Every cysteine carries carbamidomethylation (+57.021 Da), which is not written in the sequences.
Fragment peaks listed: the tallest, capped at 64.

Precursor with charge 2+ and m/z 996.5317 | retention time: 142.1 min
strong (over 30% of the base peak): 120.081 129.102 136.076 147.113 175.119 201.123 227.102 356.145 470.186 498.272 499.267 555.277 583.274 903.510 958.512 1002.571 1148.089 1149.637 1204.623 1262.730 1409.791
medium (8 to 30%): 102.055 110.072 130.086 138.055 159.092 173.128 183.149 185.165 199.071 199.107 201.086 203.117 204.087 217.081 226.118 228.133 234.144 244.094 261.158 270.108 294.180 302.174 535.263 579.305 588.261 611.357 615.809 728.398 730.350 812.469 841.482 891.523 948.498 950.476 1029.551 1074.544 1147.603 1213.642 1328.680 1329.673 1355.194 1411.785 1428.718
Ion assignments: 175.119 y1 +R | 903.510 y8 | 1002.571 y9 +V | 1149.637 y10 +F | 1262.730 y11 +L | 1409.791 y12 +F | 227.102 b2 +PE | 356.145 b3 +E | 470.186 b4 +N | 583.274 b5 +I | 730.350 b6 +F | 199.107 a2 | 555.277 a5 | 102.055 imm. E | 120.081 imm. F | 136.076 imm. Y
Leading candidate: PEENIFLFVPNLIGYAR
Confidence in the match: 99%
Mods: none
Molecular formula: C95H142N22O25
Precursor mass error: -1.4 ppm
Bond coverage: 9 of 16
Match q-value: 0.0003
Measured neutral mass: 1991.049 Da
Likely co-fragmented peptide: TGPAATTLSDTAAAESLVDSSEVTVIGFFK, charge 3, m/z 995.84; its peaks: 147.113 y1 | 294.180 y2 | 498.272 y4 | 611.357 y5 | 1213.642 y11 | 1328.680 y12

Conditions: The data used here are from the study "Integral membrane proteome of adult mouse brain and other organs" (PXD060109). Taxonomy: Mus musculus. Proteins were cut into peptides with trypsin.